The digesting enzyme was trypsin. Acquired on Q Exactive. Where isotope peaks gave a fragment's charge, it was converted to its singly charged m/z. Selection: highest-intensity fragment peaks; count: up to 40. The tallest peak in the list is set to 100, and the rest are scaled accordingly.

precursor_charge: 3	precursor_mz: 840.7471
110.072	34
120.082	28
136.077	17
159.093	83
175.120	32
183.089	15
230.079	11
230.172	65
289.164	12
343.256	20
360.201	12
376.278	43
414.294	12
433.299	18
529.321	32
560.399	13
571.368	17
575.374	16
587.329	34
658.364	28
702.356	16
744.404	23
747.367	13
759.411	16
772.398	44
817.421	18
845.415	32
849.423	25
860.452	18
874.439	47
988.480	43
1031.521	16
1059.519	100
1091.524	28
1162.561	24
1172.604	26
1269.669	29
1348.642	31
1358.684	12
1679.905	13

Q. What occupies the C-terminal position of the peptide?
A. Arginine, i.e. R.

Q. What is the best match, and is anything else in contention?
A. (+229.16)-LADETDNAIWANQFDNLANR
Posterior probability: 99%

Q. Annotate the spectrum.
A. 175.12 is y1, 289.16 is y2, 360.20 is y3, 587.33 is y5, 702.36 is y6, 849.42 is y7, 1091.52 is y9, 1162.56 is y10, 1348.64 is y11, 343.26 is b1, 414.29 is b2, 529.32 is b3, 658.36 is b4, 759.41 is b5, 874.44 is b6, 988.48 is b7, 1059.52 is b8, 1172.60 is b9, 1358.68 is b10, 1031.52 is a8, 230.08 is int DN, 120.08 is Imm-F, 159.09 is Imm-W, 230.17 is intact tag

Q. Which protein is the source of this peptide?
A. Cysteine synthase (cysK2, Q0KAG7), residues 134 to 153.

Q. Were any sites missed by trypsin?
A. No missed cleavages.

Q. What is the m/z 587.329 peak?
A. That peak, m/z 587.329, is y5: the last 5 residues (NLANR), charge 1+.

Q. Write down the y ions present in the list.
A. y1, y2, y3, y5, y6, y7, y9, y10 and y11.